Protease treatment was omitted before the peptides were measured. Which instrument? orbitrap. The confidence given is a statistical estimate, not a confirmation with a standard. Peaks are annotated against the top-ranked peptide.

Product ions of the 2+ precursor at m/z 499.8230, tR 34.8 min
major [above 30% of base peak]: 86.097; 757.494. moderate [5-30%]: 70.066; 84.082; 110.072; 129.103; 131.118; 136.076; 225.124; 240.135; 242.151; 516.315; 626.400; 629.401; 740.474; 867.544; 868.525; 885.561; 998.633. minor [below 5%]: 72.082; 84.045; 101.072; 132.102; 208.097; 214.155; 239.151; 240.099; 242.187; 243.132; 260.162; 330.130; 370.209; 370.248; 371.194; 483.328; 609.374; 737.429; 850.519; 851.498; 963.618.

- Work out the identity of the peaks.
  132.102 -> y1, 260.162 -> y2, 516.315 -> y4, 629.401 -> y5, 757.494 -> y6, 885.561 -> y7, 242.151 -> b2, 370.248 -> b3, 483.328 -> b4, 867.544 -> b7, 243.132 -> y2-NH3, 370.209 -> y3-H2O, 371.194 -> y3-NH3, 740.474 -> y6-NH3, 868.525 -> y7-NH3, 225.124 -> b2-NH3, 850.519 -> b7-NH3, 214.155 -> a2, 998.633 -> prec, 242.187 -> internal KL, 84.045 -> immonium Q-NH3, 84.082 -> immonium K-NH3, 86.097 -> immonium L/I, 101.072 -> immonium Q

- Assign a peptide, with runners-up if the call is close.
  1. IQKLKQQL (85%)
2. LQKLKQQI (10%)
I/L variants: identical fragment masses.

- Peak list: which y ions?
  y1, y2, y4, y5, y6 and y7.